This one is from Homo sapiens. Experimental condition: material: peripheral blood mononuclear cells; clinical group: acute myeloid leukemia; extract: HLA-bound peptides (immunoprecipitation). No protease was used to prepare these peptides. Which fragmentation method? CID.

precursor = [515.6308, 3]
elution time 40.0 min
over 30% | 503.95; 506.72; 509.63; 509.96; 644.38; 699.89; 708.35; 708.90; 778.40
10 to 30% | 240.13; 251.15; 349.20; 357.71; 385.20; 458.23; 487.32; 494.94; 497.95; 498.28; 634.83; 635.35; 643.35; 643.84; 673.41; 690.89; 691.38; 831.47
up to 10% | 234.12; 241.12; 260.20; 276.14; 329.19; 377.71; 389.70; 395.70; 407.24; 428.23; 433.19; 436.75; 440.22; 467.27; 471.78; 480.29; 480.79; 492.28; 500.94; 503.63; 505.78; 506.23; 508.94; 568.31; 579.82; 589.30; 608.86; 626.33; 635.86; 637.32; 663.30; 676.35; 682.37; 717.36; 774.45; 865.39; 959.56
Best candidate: KEAKEKGTWVQLK
Assignment confidence: 0.99
Chemical formula: C70H117N19O20
Theoretical neutral mass: 1543.8722 Da
Error: -1.1 ppm
Share of listed intensity explained: 56%
Species: Homo sapiens
Observed mass: 1543.871 Da
Order taken from the database: K4-E5, V10-Q11
Identified fragments:
ion	m/z
y2	260.20
y4	487.32
y5	673.41
y6	774.45
y7	831.47
y8^2	480.29
y10^2	608.86
y11^2	644.38
y12^2	708.90
b3	329.19
b6^2	357.71
b8^2	436.75
b11^2	643.35
b12^2	699.89
y7-H2O^2	407.24
y11-NH3^2	635.86
b2-H2O	240.13
b2-NH3	241.12
b5-H2O	568.31
b6-NH3^2	349.20
b7-NH3^2	377.71
b8-NH3^2	428.23
b11-NH3^2	634.83
b12-H2O^2	690.89
b12-NH3^2	691.38
parent-H2O^3	509.63
parent-NH3^3	509.96
y8^2+i	480.79